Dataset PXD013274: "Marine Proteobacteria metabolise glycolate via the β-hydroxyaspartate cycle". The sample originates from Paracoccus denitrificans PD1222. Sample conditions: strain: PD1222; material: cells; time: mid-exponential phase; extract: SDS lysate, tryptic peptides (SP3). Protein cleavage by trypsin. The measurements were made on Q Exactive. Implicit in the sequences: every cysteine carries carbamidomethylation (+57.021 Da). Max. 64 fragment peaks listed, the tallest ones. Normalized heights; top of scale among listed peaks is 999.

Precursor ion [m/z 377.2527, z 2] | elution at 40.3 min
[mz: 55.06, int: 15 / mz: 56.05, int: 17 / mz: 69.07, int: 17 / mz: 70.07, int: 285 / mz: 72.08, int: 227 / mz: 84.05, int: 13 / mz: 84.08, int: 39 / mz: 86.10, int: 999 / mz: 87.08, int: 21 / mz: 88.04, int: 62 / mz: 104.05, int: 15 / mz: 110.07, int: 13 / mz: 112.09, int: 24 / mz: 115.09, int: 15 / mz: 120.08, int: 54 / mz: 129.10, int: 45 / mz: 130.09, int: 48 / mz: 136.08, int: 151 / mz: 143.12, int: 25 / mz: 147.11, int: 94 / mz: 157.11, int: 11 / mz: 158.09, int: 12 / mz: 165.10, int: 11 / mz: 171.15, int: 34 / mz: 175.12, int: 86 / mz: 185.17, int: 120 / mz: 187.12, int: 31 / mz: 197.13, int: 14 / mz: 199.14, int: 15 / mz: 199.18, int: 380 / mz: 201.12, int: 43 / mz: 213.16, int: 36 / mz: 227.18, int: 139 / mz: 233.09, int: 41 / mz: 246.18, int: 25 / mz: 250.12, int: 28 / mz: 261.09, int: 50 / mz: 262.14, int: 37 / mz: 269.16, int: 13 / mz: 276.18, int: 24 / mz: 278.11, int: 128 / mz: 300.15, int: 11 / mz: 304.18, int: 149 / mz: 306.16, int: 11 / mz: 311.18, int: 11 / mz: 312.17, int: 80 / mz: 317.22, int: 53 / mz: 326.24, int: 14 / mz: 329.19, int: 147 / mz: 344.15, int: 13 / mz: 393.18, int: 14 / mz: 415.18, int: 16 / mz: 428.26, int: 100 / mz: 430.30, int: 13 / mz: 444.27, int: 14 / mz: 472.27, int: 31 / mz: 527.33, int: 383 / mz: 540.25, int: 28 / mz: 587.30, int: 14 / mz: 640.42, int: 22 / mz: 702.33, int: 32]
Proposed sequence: LIVVPGR
Confidence: 95%
Other possibilities: none close
Theoretical neutral mass: 752.4909 Da
Bonds covered: 5 of 6
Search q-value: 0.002
Protein match: Leucine--tRNA ligase (leuS, A1B5Q5)
Residues: 832-838
Peaks accounted for:
ion	m/z
y1+	175.12
y3+	329.19
y4+	428.26
y5+	527.33
y6+	640.42
b2+	227.18
b3+	326.24
y1-H2O+	157.11
y1-NH3+	158.09
y3-H2O+	311.18
y3-NH3+	312.17
a2+	199.18
int(VV-CO)	171.15
int(IV-CO)	185.17
int(VP)	197.13
int(VV)	199.14
int(IV)	213.16
immonium P	70.07
immonium V	72.08
immonium L/I	86.10
immonium R-NH3	112.09
Probable second peptide in the scan: RFPADDIAVK (3+), giving y1+ 147.11, y2+ 246.18, b2+ 304.18, y3+ 317.22, y4+ 430.30, b4+ 472.27, b5+ 587.30